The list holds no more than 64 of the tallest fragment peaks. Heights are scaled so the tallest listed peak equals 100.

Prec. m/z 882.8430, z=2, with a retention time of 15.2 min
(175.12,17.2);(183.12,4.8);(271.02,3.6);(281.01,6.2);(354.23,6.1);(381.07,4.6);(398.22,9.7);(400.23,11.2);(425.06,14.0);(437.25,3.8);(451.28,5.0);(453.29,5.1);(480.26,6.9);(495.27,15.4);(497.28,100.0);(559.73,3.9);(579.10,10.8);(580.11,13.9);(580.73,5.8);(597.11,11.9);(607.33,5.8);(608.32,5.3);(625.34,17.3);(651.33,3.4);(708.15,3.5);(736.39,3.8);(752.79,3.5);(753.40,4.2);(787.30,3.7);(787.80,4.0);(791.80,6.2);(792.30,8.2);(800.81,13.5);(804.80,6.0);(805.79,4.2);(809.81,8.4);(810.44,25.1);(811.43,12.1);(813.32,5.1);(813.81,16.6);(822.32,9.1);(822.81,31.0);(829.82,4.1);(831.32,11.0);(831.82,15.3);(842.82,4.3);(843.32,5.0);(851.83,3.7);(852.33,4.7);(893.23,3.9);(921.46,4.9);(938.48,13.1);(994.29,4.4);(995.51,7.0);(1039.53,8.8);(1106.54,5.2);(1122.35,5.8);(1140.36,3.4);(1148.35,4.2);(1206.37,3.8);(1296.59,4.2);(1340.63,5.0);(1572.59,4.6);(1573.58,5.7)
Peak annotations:
175.12: y1 +R
400.23: y3 +PQ
497.28: y4 +P
625.34: y5 +Q
753.40: y6 +Q
938.48: y8 +QG
1039.53: y9 +T
1340.63: y12 +GDE
425.06: b3 +E[+52.9115]NQ
597.11: b5 +GD
480.26: y4-NH3
608.32: y5-NH3
921.46: y8-NH3
579.10: b5-H2O
708.15: b6-H2O
Ranked matches:
#1 ENQGDETQGQQPPQR with an iron(III) ion in place of three protons (+52.911 Da); the site is not settled | 90%
From protein: Y-box-binding protein 1 (YBX1, P67809); Location: 265-279; Organism: Homo sapiens; Observed mass: 1763.671 Da

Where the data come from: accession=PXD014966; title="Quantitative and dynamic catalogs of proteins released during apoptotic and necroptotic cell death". The sample was taken from Homo sapiens. The study maps proteins released by human myeloid cells undergoing TNF-induced apoptosis or necroptosis using label-free proteomics in time-course experiments. These runs are total proteomes of cells treated with vehicle, a caspase inhibitor, or TNF plus a SMAC mimetic for 1 to 7 hours. Sample conditions: time: 7 h; method: label-free. The digesting enzyme was trypsin. The spectra were recorded with HCD fragmentation.